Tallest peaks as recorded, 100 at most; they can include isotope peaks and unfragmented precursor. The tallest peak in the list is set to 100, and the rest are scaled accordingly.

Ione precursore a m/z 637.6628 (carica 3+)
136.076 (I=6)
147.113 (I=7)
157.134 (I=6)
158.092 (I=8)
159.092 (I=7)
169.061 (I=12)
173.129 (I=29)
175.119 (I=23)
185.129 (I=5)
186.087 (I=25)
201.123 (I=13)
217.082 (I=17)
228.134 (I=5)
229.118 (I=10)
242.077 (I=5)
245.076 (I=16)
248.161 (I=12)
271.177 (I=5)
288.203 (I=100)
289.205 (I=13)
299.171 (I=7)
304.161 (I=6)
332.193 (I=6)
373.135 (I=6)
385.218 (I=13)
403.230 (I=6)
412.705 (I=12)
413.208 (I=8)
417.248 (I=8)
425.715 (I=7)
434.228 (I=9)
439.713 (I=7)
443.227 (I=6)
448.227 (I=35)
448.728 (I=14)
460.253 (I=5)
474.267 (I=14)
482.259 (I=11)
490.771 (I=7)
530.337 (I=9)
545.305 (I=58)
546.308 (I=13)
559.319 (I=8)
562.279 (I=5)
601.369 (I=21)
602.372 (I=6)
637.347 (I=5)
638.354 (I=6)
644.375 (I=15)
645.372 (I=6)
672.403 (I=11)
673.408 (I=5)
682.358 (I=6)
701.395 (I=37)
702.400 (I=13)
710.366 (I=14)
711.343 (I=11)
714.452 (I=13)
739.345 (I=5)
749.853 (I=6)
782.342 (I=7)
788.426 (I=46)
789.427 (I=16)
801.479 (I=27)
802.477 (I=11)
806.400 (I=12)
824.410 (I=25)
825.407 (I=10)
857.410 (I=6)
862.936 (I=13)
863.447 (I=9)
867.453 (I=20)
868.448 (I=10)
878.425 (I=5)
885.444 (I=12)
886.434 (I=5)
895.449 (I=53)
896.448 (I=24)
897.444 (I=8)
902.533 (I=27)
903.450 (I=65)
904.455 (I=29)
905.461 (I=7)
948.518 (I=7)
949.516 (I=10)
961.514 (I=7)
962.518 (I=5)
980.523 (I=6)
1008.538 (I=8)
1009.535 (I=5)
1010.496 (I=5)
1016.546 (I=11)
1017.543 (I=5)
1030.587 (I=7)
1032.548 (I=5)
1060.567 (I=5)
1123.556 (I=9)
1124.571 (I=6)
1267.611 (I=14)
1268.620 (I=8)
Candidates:
  LDRPPMNALDSGVAADLR (confidence 0.99)
Mods: none; Elemental formula: C80H135N25O27S; Calculated monoisotopic mass: 1909.9680 Da; Backbone bonds with an ion: 14 of 17; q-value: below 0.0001; From protein: enoyl-CoA hydratase (echA, Q0RDG2)
Fragment assignments: 157.134 int AL-CO, 158.092 y_1-NH3, 175.119 y_1, 185.129 int AL, 186.087 int NA, 201.123 a_2, 228.134 int GVA, 229.118 b_2, 271.177 y_2-NH3, 288.203 y_2, 289.205 y_2 M+1, 299.171 int NAL, 385.218 b_3, 403.230 y_3, 412.705 b_7 2+, 413.208 b_7 2+ M+1, 439.713 b_8-NH3 2+, 443.227 y_9-H2O 2+, 448.227 b_8 2+, 448.728 b_8 2+ M+1, 474.267 y_4, 545.305 y_5, 546.308 y_5 M+1, 562.279 b_10 2+, 644.375 y_6, 701.395 y_7, 702.400 y_7 M+1, 710.366 b_6, 788.426 y_8, 789.427 y_8 M+1, 806.400 b_7-H2O, 824.410 b_7, 825.407 b_7 M+1, 867.453 a_8, 878.425 b_8-NH3, 885.444 y_9-H2O, 886.434 y_9-NH3, 895.449 b_8, 896.448 b_8 M+1, 897.444 b_8 M+2, 903.450 y_9, 904.455 y_9 M+1, 905.461 y_9 M+2, 1008.538 b_9, 1009.535 b_9 M+1, 1016.546 y_10, 1017.543 y_10 M+1, 1123.556 b_10, 1267.611 b_12, 1268.620 b_12 M+1

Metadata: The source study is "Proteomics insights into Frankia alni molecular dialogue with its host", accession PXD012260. Material from Frankia alni ACN14a was analysed. Sample conditions: strain: ACN14a. Digestion was done with trypsin. Source instrument: Q Exactive.